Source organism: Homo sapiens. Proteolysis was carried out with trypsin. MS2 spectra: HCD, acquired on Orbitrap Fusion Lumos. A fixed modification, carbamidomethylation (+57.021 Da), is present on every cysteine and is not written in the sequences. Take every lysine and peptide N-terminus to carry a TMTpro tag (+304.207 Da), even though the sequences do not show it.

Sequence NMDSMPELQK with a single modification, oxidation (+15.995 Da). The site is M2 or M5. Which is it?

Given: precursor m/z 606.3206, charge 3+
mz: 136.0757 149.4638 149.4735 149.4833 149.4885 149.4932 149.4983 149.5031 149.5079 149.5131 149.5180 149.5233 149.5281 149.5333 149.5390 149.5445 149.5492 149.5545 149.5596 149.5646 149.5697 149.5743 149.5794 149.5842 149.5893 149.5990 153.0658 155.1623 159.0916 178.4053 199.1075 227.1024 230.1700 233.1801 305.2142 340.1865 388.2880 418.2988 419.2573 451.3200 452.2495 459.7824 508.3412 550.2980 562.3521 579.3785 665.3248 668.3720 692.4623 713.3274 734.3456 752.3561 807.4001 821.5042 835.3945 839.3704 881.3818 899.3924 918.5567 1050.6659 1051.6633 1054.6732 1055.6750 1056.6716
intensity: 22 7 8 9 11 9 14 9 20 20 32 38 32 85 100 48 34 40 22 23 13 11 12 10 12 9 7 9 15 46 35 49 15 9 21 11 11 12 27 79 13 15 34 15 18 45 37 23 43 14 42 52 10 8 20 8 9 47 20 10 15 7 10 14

The ions b2 at 550.2980, b3 at 665.3248 and b4 at 752.3561 fit M5 and not M2. The modification lies on M5, hence NMDSM[Oxidation]PELQK.

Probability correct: 0.99
Explained peaks: 305.2142: cleaved tag, 340.1865: int PEL, 419.2573: b1, 451.3200: y1, 459.7824: y5^2+, 550.2980: b2, 562.3521: y2-NH3, 579.3785: y2, 665.3248: b3, 692.4623: y3, 734.3456: b4-H2O, 752.3561: b4, 821.5042: y4, 835.3945: b5-CH4SO, 881.3818: b5-H2O, 899.3924: b5, 918.5567: y5